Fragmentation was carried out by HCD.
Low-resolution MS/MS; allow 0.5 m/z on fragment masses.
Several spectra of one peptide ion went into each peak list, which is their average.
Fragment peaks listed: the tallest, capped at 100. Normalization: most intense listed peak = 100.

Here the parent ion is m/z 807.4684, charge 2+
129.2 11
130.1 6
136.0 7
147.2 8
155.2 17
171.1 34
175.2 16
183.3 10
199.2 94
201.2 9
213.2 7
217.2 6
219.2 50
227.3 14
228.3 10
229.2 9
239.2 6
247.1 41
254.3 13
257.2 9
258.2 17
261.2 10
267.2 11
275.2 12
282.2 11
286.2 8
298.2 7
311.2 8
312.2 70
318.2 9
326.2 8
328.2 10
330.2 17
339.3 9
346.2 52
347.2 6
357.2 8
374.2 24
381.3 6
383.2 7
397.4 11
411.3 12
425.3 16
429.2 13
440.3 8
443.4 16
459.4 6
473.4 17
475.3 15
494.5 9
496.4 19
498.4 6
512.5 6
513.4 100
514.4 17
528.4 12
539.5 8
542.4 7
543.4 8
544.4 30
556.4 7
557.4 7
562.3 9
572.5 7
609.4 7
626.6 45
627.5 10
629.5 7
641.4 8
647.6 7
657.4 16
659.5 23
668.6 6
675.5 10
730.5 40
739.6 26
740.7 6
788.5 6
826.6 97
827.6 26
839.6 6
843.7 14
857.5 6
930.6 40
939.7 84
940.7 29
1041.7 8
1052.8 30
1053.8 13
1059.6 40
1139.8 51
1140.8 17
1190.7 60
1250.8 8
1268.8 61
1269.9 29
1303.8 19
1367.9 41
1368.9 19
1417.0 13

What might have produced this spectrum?
M(+15.99)VVESLISIIPLQR (prob. 0.99)

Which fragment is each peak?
{"175.2": "y1", "219.2": "a2", "247.1": "b2", "286.2": "y2-NH3", "318.2": "a3", "328.2": "b3-H2O", "346.2": "b3", "475.3": "b4", "496.4": "y4-NH3", "513.4": "y4", "514.4": "y4 M+1", "544.4": "b5-H2O", "562.3": "b5", "609.4": "y5-NH3", "626.6": "y5", "627.5": "y5 M+1", "647.6": "a6", "657.4": "b6-H2O", "675.5": "b6", "739.6": "y6", "740.7": "y6 M+1", "788.5": "b7", "826.6": "y7", "827.6": "y7 M+1", "857.5": "b8-H2O", "939.7": "y8", "940.7": "y8 M+1", "1052.8": "y9", "1053.8": "y9 M+1", "1139.8": "y10", "1140.8": "y10 M+1", "1250.8": "y11-H2O", "1268.8": "y11", "1269.9": "y11 M+1", "1367.9": "y12", "1368.9": "y12 M+1"}